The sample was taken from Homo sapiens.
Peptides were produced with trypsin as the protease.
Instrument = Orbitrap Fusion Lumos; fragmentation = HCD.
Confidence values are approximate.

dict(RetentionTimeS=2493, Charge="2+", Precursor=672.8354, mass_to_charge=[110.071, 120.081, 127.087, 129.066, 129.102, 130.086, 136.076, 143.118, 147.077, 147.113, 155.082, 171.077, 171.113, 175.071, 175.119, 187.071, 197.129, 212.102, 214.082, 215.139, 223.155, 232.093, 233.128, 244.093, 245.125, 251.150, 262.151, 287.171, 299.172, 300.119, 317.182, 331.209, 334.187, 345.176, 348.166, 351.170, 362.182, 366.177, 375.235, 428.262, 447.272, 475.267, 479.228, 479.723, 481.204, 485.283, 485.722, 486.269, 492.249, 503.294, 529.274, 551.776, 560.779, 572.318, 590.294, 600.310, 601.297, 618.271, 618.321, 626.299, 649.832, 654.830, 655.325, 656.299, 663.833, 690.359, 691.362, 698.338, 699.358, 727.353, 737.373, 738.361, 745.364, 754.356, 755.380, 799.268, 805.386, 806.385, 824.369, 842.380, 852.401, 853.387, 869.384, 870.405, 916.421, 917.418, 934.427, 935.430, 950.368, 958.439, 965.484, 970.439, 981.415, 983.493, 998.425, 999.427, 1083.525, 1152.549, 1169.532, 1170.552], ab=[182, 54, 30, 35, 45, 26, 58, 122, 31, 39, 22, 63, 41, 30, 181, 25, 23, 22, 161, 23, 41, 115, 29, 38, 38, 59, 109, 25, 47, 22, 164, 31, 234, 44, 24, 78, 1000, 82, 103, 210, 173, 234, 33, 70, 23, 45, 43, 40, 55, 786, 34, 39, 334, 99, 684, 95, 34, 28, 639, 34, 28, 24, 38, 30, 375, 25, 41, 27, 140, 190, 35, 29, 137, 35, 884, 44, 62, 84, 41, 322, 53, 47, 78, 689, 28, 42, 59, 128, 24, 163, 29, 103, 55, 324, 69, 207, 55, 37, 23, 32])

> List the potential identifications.
- ELHLDHN[Ammonia-loss]QISR [0.90]

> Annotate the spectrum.
ion	m/z
imm(H)	110.071
y(1)	175.119
a(2)	215.139
internal LH-28	223.155
y(2)-17	245.125
internal LH	251.150
y(2)	262.151
b(3)-18	362.182
internal HLD	366.177
y(3)	375.235
b(4)-18	475.267
y(4)-18	485.283
b(8)^2	485.722
y(4)-17	486.269
y(4)	503.294
y(9)^2	551.776
b(5)-18	590.294
y(5)	600.310
prec-18^2	663.833
b(6)-18	727.353
y(6)	737.373
b(6)	745.364
b(7)-18	824.369
b(7)	842.380
y(7)	852.401
y(8)	965.484
b(8)	970.439
b(9)	1083.525
b(10)-18	1152.549
b(10)	1170.552

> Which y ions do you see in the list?
y1, y2, y3, y4, y5, y6, y7, y8 and y9.

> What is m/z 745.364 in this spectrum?
m/z 745.364 = b(6); the first 6 residues (ELHLDH), charge 1+.

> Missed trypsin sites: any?
Missed sites: 0.